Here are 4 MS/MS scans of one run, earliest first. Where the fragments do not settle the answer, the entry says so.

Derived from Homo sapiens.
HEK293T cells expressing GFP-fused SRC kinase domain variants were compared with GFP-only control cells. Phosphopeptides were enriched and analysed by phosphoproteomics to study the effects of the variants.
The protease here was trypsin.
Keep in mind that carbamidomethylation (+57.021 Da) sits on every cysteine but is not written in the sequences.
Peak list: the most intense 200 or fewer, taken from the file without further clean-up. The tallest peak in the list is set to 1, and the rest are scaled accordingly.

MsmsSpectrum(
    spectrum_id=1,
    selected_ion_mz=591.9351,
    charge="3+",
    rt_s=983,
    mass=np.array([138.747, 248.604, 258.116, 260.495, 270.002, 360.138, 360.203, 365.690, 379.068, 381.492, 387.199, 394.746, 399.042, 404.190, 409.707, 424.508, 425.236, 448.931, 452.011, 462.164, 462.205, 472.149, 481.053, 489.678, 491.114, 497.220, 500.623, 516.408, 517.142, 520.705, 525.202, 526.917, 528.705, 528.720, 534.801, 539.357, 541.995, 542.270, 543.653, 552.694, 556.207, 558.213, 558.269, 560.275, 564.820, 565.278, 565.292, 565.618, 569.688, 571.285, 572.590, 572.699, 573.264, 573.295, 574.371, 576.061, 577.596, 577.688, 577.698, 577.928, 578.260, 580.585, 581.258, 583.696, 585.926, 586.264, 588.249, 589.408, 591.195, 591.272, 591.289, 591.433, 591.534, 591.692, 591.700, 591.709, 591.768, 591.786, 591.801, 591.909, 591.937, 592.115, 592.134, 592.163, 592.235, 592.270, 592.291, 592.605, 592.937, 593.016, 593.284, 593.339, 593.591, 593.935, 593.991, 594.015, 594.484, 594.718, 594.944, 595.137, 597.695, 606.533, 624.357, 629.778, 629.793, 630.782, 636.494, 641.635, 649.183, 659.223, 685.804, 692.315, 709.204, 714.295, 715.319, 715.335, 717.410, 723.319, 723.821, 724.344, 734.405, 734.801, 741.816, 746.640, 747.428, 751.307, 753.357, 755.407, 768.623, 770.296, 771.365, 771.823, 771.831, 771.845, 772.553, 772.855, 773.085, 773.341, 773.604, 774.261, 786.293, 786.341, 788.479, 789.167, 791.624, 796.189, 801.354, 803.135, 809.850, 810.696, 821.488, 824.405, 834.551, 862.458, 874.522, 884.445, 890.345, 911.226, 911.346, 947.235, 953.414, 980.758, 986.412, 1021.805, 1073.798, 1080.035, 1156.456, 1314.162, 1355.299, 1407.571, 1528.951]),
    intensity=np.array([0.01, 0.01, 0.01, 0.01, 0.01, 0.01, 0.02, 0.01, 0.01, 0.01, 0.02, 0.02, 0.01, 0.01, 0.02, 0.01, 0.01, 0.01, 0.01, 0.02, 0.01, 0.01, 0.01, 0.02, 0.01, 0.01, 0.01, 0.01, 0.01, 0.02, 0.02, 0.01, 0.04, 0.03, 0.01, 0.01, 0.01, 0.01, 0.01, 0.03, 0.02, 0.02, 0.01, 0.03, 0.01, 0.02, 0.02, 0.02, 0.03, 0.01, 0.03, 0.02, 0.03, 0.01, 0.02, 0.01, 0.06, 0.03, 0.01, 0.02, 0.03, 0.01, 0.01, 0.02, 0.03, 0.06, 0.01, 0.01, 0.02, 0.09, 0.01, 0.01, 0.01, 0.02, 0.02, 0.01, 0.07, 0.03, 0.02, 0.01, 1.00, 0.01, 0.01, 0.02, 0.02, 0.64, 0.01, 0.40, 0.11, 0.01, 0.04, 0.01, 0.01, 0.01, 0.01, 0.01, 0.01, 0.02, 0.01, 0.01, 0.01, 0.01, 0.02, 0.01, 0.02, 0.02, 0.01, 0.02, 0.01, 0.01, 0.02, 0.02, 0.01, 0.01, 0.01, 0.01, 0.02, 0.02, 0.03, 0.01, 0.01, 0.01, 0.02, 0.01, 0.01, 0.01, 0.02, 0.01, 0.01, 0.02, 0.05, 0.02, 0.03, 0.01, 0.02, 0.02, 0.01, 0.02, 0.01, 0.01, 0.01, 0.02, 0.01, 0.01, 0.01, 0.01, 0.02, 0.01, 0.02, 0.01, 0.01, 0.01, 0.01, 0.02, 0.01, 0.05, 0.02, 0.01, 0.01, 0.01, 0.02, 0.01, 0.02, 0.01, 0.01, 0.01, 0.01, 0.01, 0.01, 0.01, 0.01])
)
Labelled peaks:
mz,ion
890.345,y7
629.778,y11^2+
387.199,b3
573.264,b5
771.365,b7
884.445,b8
771.831,b13^2+
542.270,y5-H2O
786.293,y6-NH3
986.412,y8-NH3
753.357,b7-H2O
585.926,precursor-H2O^3+
586.264,precursor-NH3^3+
591.937,precursor^3+
Peptide call: RTEEGPTLSY(+79.97)GRDGR
Confidence: 90%
Precursor mass error: -0.5 ppm
Backbone bonds with an ion: 6 of 14
Residues whose order the peaks leave open: R1-E3, P6-T7, S9-D13, G14-R15

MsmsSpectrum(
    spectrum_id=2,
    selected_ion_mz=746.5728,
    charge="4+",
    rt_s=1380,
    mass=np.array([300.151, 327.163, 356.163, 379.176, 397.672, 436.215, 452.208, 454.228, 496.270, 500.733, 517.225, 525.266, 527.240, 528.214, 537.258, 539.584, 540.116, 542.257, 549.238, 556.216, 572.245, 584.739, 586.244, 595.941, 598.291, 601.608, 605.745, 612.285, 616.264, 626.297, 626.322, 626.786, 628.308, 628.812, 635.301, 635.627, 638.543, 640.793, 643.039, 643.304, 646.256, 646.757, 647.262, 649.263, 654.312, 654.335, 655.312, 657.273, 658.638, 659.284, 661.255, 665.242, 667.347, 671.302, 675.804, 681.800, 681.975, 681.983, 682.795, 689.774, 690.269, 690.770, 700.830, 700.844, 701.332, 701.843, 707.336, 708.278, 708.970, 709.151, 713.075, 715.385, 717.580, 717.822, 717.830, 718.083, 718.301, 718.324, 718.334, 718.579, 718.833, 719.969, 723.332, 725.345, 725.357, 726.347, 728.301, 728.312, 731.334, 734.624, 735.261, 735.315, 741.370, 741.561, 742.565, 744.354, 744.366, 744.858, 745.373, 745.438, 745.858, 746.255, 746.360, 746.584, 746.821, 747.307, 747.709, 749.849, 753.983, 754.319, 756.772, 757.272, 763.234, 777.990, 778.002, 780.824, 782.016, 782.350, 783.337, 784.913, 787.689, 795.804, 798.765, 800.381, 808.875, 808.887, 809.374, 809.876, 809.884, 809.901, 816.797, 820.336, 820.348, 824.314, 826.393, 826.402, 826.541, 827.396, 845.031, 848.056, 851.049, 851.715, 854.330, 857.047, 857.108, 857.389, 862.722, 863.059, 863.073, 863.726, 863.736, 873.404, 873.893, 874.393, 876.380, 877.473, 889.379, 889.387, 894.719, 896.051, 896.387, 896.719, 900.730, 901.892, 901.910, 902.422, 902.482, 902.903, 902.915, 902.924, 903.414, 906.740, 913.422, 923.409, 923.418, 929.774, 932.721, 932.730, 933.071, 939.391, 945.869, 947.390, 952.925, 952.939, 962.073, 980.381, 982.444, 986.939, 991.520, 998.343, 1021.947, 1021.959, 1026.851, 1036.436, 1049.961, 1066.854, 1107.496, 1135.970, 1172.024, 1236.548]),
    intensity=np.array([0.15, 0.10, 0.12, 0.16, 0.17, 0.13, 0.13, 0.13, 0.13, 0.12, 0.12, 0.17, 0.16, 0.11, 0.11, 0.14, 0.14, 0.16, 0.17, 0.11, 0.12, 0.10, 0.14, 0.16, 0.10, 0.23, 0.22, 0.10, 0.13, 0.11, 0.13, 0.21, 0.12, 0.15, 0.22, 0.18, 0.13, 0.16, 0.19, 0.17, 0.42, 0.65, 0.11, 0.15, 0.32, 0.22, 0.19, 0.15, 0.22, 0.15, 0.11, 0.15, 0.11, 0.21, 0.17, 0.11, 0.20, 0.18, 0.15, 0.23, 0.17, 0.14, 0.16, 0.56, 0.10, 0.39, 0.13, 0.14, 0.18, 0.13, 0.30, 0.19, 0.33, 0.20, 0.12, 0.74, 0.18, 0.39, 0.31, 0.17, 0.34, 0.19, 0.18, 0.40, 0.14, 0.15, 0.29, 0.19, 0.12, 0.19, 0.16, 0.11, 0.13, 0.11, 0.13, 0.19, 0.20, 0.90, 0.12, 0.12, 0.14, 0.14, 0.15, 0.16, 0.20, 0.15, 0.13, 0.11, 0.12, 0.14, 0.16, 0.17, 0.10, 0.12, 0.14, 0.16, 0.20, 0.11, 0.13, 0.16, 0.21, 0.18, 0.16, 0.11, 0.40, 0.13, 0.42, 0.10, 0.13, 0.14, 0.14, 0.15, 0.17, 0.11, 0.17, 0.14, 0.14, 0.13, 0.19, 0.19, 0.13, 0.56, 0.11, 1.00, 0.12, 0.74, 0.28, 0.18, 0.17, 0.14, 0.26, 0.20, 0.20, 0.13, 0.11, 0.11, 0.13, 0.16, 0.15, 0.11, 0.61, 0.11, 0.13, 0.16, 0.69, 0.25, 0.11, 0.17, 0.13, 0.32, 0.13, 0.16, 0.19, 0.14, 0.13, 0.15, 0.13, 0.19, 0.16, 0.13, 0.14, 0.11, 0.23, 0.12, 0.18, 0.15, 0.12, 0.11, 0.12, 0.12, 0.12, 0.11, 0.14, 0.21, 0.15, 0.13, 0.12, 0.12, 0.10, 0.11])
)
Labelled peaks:
mz,ion
628.812,y11^2+
700.844,y13^2+
744.354,y14^2+
808.875,y15^2+
539.584,y15^3+
873.404,y16^2+
901.910,y17^2+
601.608,y17^3+
719.969,y20^3+
820.348,y23^3+
962.073,y28^3+
300.151,b3
454.228,b5
525.266,b6
654.312,b7
725.345,b8
826.393,b9
986.939,y19-H2O^2+
436.215,b5-H2O
707.336,b8-H2O
982.444,b11-H3PO4
655.312,b7 isotope
726.347,b8 isotope
809.374,y15^2+ isotope
809.876,y15^2+ 2nd isotope
827.396,b9 isotope
Peptide call: VAEPGAEATS(+79.97)STGEESGSEHPPAVPMHNK
Confidence: 40%
Competing matches: VAEPGAEATSS(+79.97)TGEESGSEHPPAVPMHNK [35%]; VAEPGAEATSST(+79.97)GEESGSEHPPAVPMHNK [10%]
The doubt is over which residue is modified.

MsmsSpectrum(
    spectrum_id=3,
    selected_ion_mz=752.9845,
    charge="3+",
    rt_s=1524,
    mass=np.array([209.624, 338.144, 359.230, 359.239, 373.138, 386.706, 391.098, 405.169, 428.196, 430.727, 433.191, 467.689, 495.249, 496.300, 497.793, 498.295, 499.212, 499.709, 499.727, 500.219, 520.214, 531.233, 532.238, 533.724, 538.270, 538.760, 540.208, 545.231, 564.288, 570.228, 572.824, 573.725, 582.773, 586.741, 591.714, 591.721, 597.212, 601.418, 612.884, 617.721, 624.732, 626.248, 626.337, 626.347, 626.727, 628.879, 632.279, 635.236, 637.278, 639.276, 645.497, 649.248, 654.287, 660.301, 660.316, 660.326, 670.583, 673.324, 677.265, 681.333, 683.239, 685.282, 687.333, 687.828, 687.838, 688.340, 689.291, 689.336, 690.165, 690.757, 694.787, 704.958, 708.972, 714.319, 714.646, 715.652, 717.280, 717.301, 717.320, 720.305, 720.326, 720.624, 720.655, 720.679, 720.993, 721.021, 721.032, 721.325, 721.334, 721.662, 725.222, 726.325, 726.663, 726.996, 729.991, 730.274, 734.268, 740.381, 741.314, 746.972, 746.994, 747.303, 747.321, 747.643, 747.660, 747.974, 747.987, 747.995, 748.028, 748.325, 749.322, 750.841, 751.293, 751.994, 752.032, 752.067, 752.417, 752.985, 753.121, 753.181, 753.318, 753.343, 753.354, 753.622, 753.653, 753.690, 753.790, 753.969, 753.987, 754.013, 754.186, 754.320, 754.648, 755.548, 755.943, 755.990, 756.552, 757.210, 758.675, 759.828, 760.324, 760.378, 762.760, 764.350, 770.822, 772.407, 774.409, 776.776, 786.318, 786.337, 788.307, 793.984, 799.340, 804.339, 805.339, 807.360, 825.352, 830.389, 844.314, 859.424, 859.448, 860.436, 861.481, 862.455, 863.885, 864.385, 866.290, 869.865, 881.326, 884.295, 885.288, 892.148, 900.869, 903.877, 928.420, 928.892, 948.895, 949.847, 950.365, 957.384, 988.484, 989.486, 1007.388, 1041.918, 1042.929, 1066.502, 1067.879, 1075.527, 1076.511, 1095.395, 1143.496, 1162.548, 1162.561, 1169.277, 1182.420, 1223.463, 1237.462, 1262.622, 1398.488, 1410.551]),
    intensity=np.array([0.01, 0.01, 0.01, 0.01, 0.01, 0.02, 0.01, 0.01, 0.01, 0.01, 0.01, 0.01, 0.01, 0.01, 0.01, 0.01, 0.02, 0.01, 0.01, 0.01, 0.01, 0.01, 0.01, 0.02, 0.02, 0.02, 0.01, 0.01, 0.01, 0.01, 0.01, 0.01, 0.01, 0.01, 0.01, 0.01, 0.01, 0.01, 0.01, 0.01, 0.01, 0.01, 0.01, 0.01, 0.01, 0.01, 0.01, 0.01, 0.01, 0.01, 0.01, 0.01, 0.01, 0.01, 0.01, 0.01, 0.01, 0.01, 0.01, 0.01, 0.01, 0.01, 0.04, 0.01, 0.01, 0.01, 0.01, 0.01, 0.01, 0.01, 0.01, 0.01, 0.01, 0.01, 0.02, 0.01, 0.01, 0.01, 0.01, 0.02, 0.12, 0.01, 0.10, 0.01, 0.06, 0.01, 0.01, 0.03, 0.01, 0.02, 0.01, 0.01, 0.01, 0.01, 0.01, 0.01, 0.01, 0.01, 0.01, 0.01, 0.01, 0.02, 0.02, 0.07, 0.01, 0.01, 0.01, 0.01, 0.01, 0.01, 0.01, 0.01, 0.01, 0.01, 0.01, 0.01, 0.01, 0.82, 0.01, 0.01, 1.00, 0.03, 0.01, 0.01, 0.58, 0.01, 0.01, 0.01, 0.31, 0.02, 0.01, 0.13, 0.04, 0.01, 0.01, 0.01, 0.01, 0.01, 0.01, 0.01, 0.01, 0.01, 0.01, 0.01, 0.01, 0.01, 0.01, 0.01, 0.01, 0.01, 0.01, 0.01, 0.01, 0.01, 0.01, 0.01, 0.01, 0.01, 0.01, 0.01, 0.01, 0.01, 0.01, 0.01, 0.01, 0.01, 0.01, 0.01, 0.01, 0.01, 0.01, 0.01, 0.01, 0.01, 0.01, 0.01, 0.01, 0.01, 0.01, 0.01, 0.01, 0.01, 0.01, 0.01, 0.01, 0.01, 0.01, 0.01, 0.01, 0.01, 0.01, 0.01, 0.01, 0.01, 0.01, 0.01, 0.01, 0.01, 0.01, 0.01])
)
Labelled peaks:
mz,ion
359.239,y3
496.300,y4
772.407,y6
386.706,y6^2+
859.448,y7
988.484,y8
1075.527,y9
538.270,y9^2+
1162.561,y10
687.333,y12^2+
770.822,y13^2+
799.340,y14^2+
531.233,b4
717.301,b6
884.295,b7
1095.395,b9
1182.420,b10
591.721,b10^2+
635.236,b11^2+
1398.488,b12
881.326,b15^2+
949.847,b16^2+
1041.918,b18^2+
786.318,b7-H3PO4
866.290,b7-H2O
499.212,b9-H3PO4^2+
626.727,b11-NH3^2+
690.757,b12-H2O^2+
734.268,b13-H2O^2+
900.869,b16-H3PO4^2+
720.326,precursor-H3PO4^3+
746.972,precursor-H2O^3+
747.303,precursor-NH3^3+
752.985,precursor^3+
499.709,b9-H3PO4^2+ isotope
532.238,b4 isotope
687.828,y12^2+ isotope
687.838,y12^2+ isotope
688.340,y12^2+ 2nd isotope
720.655,precursor-H3PO4^3+ isotope
720.993,precursor-H3PO4^3+ 2nd isotope
721.325,precursor-H3PO4^3+ 3rd isotope
753.318,precursor^3+ isotope
Peptide call: RDQMEGS(+79.97)PNSSESFEHIAR
Confidence: 99%
Precursor mass error: +2.2 ppm
Backbone bonds with an ion: 12 of 18
Residues whose order the peaks leave open: R1-M4, P8-N9, F14-E15, I17-A18

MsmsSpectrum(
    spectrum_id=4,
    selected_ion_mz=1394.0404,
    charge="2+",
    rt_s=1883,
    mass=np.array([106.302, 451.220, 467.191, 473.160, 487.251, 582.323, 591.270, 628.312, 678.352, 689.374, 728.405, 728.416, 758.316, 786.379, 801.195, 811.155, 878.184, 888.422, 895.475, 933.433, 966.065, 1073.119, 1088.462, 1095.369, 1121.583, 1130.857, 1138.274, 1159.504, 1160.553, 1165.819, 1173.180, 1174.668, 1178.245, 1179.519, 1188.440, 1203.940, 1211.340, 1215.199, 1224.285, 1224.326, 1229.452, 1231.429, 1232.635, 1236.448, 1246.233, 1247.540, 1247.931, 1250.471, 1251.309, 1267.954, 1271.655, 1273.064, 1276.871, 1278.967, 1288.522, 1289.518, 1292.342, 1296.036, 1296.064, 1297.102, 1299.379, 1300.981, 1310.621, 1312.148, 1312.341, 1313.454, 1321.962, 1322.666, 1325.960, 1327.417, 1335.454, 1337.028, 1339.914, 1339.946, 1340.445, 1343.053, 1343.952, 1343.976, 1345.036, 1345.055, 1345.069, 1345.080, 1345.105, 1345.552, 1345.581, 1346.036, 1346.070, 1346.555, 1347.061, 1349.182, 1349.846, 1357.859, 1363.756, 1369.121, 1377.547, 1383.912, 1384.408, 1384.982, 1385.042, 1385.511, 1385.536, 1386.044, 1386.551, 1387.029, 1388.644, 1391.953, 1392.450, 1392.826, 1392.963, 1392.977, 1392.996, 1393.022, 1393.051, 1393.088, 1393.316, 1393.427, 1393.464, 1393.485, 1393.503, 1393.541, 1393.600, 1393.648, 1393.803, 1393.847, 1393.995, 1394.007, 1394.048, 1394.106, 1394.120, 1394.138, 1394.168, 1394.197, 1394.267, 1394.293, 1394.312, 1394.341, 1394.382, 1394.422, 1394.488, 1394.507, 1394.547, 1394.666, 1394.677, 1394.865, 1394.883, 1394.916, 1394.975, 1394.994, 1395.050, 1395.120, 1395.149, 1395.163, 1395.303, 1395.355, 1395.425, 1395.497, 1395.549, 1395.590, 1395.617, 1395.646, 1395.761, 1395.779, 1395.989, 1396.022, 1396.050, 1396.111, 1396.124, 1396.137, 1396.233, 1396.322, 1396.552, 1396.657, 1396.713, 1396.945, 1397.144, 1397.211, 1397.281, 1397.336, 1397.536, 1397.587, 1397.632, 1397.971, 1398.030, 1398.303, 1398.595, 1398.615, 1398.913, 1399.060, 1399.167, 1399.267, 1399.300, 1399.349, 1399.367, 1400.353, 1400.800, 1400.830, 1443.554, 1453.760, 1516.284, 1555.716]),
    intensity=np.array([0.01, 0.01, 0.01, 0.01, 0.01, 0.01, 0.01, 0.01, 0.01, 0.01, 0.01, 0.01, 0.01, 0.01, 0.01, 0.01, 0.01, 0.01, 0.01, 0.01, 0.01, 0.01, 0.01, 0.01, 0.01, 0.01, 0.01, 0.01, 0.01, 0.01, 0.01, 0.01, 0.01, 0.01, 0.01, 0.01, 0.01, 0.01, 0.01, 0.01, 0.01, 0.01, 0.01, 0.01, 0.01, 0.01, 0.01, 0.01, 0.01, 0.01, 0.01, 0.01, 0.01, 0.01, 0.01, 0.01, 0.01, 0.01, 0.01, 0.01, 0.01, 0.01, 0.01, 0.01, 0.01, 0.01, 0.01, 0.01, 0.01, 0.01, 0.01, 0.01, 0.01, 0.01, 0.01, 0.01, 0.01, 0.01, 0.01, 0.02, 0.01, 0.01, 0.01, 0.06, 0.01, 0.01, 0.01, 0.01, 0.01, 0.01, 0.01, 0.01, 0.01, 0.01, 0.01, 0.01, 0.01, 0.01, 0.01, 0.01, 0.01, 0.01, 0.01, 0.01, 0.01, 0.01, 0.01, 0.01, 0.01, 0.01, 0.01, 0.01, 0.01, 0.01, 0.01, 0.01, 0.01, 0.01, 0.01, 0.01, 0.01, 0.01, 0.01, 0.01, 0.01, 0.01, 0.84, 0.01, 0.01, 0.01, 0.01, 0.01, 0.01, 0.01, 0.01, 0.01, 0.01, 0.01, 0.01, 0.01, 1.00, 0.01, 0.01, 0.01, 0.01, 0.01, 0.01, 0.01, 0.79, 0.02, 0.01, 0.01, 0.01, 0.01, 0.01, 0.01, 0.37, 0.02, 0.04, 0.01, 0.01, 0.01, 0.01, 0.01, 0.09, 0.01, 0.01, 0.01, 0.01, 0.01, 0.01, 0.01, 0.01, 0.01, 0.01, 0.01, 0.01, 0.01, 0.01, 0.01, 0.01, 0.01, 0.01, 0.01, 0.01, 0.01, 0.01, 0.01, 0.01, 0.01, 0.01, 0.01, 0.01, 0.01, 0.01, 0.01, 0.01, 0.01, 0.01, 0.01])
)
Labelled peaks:
mz,ion
678.352,y6
1088.462,y10
1288.522,y12
487.251,b4
728.405,b7
888.422,b8
933.433,y9-H3PO4
1345.055,precursor-H3PO4^2+
1385.042,precursor-H2O^2+
1385.511,precursor-NH3^2+
1394.048,precursor^2+
1289.518,y12 isotope
1385.536,precursor-H2O^2+ isotope
1386.044,precursor-H2O^2+ 2nd isotope
1386.551,precursor-H2O^2+ 3rd isotope
Peptide call: KQETAAVCGET(+79.97)DEEAGES(+79.97)GGEGIFR
Confidence: 90%
Precursor mass error: -4.2 ppm
Backbone bonds with an ion: 6 of 24
Residues whose order the peaks leave open: K1-T4, A5-V7, G9-E13, E14-A15, G16-G19, G20-R25